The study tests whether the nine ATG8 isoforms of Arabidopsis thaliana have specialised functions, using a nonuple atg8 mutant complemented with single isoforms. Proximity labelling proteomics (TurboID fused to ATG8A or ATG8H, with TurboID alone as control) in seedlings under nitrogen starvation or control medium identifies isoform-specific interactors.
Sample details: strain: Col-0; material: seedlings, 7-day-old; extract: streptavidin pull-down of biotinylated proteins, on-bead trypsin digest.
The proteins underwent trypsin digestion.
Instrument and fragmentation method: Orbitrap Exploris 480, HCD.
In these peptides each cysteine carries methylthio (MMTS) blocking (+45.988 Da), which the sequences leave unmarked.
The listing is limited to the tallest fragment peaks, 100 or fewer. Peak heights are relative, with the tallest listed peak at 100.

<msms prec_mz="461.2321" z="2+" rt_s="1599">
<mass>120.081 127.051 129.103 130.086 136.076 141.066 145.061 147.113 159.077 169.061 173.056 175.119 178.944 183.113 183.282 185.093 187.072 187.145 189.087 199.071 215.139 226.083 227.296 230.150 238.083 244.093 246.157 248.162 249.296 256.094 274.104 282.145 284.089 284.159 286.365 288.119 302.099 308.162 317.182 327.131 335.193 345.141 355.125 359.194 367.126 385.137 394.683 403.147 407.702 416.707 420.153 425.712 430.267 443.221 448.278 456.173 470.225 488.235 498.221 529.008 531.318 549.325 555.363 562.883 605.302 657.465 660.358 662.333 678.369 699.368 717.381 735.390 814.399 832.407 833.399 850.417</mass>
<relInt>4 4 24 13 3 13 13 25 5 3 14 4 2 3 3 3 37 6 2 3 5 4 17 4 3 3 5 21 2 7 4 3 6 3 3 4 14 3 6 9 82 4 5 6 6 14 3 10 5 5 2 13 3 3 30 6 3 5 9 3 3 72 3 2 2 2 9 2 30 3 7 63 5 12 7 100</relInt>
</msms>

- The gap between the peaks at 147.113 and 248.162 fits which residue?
  The match is threonine (T): gap 101.049, residue mass 101.048.

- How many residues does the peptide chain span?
  Peptide length = 9 residues.

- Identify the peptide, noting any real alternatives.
  AN[Deamidated]GETISTK - very high

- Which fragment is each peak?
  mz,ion
129.103,y1-H2O
130.086,y1-NH3
145.061,internal N[Deamidated]G-CO
147.113,y1
159.077,a2
169.061,b2-H2O
173.056,internal N[Deamidated]G
187.072,b2
187.145,internal TI-CO
189.087,internal ST
215.139,internal TI
226.083,b3-H2O
230.150,y2-H2O
244.093,b3
248.162,y2
284.089,internal N[Deamidated]GE-H2O
288.119,internal GET
302.099,internal N[Deamidated]GE
317.182,y3-H2O
335.193,y3
355.125,b4-H2O
359.194,y7-H2O++
403.147,internal N[Deamidated]GET
416.707,y8-H2O++
425.712,y8++
430.267,y4-H2O
448.278,y4
456.173,b5-H2O
531.318,y5-H2O
549.325,y5
660.358,y6-H2O
678.369,y6
717.381,y7-H2O
735.390,y7
832.407,y8-H2O
850.417,y8

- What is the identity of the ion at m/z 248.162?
  Ion y2 is the peak at m/z 248.162: the last 2 residues (TK), charge 1+.

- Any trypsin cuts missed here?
  No missed sites.